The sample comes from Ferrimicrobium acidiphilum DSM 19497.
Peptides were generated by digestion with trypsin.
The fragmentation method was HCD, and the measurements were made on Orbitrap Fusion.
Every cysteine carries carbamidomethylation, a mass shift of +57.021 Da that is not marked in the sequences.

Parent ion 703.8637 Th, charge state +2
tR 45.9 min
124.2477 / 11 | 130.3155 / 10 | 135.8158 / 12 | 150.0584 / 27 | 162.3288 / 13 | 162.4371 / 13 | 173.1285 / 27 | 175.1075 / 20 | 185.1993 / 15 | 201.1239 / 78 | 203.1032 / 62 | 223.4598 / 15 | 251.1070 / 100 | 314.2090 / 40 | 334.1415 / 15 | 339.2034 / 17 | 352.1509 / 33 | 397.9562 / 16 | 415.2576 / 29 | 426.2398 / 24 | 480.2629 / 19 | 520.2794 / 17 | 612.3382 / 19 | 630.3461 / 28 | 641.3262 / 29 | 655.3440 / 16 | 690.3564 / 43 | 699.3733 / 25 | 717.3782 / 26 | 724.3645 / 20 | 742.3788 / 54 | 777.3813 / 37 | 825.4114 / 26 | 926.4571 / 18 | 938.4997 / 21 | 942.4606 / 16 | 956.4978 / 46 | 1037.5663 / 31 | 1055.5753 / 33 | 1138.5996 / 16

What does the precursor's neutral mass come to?
Evaluating 2 × (m/z − 1.00728) gives 1405.713 Da.

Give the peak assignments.
150.06 = y1 +M, 251.11 = y2 +T, 352.15 = y3 +T, 690.36 = y7, 777.38 = y8 +S, 201.12 = b2 +SL, 314.21 = b3 +I, 415.26 = b4 +T, 630.35 = b7 +SGA, 717.38 = b8 +S, 956.50 = b11 +PAA, 1055.58 = b12 +V, 334.14 = y3-18, 612.34 = b7-18, 699.37 = b8-18, 938.50 = b11-18, 1037.57 = b12-18, 1138.60 = b13-18, 173.13 = a2, 175.11 = internal TT-28, 203.10 = internal TT, 339.20 = internal PAAV

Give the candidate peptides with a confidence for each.
SLITSGASPAAVTTM
Certainty: 99%

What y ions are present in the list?
y1, y2, y3, y7 and y8.

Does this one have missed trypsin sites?
It has none.

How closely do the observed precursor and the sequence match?
Computed m/z 703.8634, giving +0.4 ppm error.

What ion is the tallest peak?
The ion at m/z 251.1070 is y2, corresponding to the last 2 residues (TM), charge 1+.